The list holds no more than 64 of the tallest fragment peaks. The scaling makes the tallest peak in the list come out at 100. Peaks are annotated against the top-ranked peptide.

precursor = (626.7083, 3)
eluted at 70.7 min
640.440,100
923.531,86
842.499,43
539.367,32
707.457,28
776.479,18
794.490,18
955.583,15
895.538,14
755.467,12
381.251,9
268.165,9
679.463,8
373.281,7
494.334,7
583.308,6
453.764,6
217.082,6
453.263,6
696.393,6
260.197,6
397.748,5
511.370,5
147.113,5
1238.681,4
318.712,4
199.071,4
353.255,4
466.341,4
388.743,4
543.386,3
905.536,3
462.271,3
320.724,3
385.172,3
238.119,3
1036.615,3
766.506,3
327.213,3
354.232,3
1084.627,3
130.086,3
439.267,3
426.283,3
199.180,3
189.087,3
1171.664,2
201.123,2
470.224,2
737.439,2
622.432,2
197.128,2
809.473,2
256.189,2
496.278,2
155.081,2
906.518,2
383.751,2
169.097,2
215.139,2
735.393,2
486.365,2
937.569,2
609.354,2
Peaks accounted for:
y1-NH3	130.086
y1	147.113
int PG	155.081
int PA	169.097
int SE-CO	189.087
int SE-H2O	199.071
int LS	201.123
int SE	217.082
y2	260.197
int PGL	268.165
b6^2+	318.712
y6^2+	320.724
b3	327.213
b7^2+	354.232
y3	373.281
int VLPA	381.251
int PASE	385.172
b8-H2O^2+	388.743
b8^2+	397.748
b4	426.283
b9-H2O^2+	453.263
b9-H2O^2+ iso1	453.764
b9^2+	462.271
y4	486.365
int PGLLL	494.334
a5	511.370
b5	539.367
y5	543.386
y6	640.440
a7	679.463
b7	707.457
y7	755.467
b8-H2O	776.479
b8	794.490
y8	842.499
a9	895.538
b9	923.531
y9-H2O	937.569
y9	955.583
b10	1036.615
y10	1084.627
y11	1171.664
b12	1238.681
First choice: AVRVLPASELSDPGLLLK
Confidence: very high
Modified residues: none; Calculated monoisotopic mass: 1877.0986 Da; Matched intensity: 90%; Backbone bonds with an ion: 15 of 17; Taxon: Homo sapiens; Order not fixed by the main ion series: A1-R3

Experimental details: The analysed material came from Homo sapiens. Sample details: strain: U2OS; treatment: untreated; time: 0 h; extract: His10-SUMO-2 conjugate purification (denaturing). Enzymatic digestion was performed using trypsin. Fragmentation: HCD.